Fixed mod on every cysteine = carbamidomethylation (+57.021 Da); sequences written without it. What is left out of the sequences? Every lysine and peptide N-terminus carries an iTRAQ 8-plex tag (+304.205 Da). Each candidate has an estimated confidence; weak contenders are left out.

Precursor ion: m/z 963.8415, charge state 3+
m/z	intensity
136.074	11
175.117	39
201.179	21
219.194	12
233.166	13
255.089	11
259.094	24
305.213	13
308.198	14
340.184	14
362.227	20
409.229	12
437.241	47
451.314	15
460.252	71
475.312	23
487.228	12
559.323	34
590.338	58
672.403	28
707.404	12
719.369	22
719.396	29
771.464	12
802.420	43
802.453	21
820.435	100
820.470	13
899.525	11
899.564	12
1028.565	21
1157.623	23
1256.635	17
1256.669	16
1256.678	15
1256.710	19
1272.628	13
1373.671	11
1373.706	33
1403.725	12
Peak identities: 175.117 [y1]; 460.252 [y4]; 559.323 [y5]; 672.403 [y6]; 771.464 [y7]; 899.525 [y8]; 1028.565 [y9]; 1157.623 [y10]; 1272.628 [y11]; 1373.706 [y12]; 475.312 [b2]; 590.338 [b3]; 719.396 [b4]; 820.435 [b5]; 1256.669 [b9]; 1403.725 [b10]; 802.420 [b5-H2O]; 259.094 [internal EE]; 308.198 [internal PPL]; 340.184 [internal PLE]; 305.213 [cleaved tag]
Assignment: GIDETPPLEFITDEEQVIVGLDR
Assignment confidence: 0.99
Mods: only the fixed ones; Molecular formula: C121[13C]7H205N30[15N]O44; Error: +2.2 ppm; Bond coverage: 16 of 22; Precursor neutral mass: 2888.503 Da; Order taken from the database: G1-I2, P6-E9, G20-D22

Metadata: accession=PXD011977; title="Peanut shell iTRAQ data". The biological material was derived from Arachis hypogaea. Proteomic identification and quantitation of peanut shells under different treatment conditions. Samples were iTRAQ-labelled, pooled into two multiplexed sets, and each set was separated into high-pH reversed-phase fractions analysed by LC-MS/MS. Conditions of this sample: run type: fraction series; material: shell; extract: high-pH reversed-phase peptide fraction; itraq channels: mixed treatment conditions. The protease used was trypsin. Spectra from TripleTOF 5600.